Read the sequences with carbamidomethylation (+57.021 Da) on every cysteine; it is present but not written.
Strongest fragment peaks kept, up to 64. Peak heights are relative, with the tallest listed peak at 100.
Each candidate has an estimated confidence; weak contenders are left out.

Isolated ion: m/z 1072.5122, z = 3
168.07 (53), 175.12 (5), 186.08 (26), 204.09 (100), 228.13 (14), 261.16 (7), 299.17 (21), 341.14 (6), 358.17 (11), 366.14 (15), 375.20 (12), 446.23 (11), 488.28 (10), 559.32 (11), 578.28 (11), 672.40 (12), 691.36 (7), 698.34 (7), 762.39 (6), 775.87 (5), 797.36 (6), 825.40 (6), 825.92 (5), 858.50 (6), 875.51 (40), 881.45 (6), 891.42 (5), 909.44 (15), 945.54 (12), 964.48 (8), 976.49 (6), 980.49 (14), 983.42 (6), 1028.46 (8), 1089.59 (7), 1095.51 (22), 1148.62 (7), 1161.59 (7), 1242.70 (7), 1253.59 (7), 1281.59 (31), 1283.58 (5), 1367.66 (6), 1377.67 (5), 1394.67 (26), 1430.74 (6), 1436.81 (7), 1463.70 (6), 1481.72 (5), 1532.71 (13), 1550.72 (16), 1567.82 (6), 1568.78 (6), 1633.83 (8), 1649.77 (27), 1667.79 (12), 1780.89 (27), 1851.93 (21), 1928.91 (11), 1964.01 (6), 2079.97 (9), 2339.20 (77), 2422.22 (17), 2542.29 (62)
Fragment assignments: 261.16 [y2 +NK], 375.20 [y3 +N], 488.28 [y4 +L], 559.32 [y5 +A], 672.40 [y6 +L], 858.50 [y8 +SV], 945.54 [y9 +S], 1567.82 [y14], 964.48 [y18^2+], 228.13 [b2 +LN], 299.17 [b3 +A], 909.44 [b9], 980.49 [b10 +A], 1095.51 [b11 +D], 1281.59 [b12 +W], 1394.67 [b13 +I], 1481.72 [b14 +S], 1667.79 [b16 +SV], 1780.89 [b17 +L], 1851.93 [b18 +A], 358.17 [y3-NH3], 891.42 [b9-H2O], 446.23 [b9-H2O^2+], 1463.70 [b14-H2O], 1550.72 [b15-H2O], 775.87 [b15-H2O^2+], 1649.77 [b16-H2O], 825.40 [b16-H2O^2+], 881.45 [a9], 1253.59 [a12], 168.07 [ox HexNAc-2H2O], 186.08 [ox HexNAc-H2O], 204.09 [ox HexNAc], 366.14 [ox HexHexNAc], 2339.20 [Y0], 2542.29 [Y1]
Proposed sequence: LNALGESSHADWISSVLALNNK carrying about 876 Da of N-glycan of unsettled composition
Match probability: 90%

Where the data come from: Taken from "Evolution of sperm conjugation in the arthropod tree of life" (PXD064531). Sample conditions: organism: Cuerna striata; material: spermatostyles (pooled from several males); extract: SDS-PAGE gel slice, in-gel tryptic digest; fraction: gel slice 3. The digest was prepared with trypsin. Measured on Orbitrap Fusion Lumos.